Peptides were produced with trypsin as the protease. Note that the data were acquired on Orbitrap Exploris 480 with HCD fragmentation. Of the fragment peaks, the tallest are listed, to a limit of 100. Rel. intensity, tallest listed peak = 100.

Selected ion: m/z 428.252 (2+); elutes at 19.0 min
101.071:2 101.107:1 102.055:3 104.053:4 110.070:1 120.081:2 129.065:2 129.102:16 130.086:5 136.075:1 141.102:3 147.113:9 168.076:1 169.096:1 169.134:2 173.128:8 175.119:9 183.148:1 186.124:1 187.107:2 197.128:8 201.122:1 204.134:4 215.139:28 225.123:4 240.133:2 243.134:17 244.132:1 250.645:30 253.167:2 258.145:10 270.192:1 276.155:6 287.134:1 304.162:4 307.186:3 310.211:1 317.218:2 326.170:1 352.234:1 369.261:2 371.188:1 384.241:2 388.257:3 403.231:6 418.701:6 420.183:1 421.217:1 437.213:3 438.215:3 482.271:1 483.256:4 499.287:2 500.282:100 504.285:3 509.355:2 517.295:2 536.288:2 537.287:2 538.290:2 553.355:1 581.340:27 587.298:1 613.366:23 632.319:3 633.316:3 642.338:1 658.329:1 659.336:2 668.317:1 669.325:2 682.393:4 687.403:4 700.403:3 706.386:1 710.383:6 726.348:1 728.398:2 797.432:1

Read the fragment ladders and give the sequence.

The 2+ precursor at m/z 428.252 corresponds to a neutral mass of 854.489 Da.

Reading the y ions from the C-terminus, with water plus a proton (19.018) as the start:
y1 175.119: +156.101 = R
y2 304.162: +129.043 = E
y3 403.231: +99.069 = V
y4 500.282: +97.051 = P
y5 613.366: +113.084 = L/I
MH+ - last y ion: 242.13 = a gap (could be E + L/I, or K + N, in either order)

Combined: [242.13 Da]LPVER. These steps give only the mass of each gap. Mass does not tell L from I, so L stands for either.

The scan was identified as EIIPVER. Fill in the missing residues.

242.13 Da is EI, whose residues add up to 242.127.
Whole peptide: calculated 854.486 Da, measured 854.489.

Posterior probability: 0.99
Fragment matches: a1 (102.055), int. PV-CO (169.134), y1 (175.119), int. PV (197.128), a2 (215.139), b2-H2O (225.123), b2 (243.134), y4++ (250.645), y2-NH3 (287.134), y2 (304.162), y5++ (307.186), int. IPV (310.211), int. PVE (326.170), y3 (403.231), y4-H2O (482.271), y4-NH3 (483.256), y4 (500.282), y5 (613.366)
Further peaks fit a co-eluting peptide: YRTPNMEALGK, charge 3, m/z 427.22; its peaks: y1 (147.113), y2 (204.134), y3 (317.218), y4 (388.257), b3 (421.217), y5 (517.295), b5 (632.319)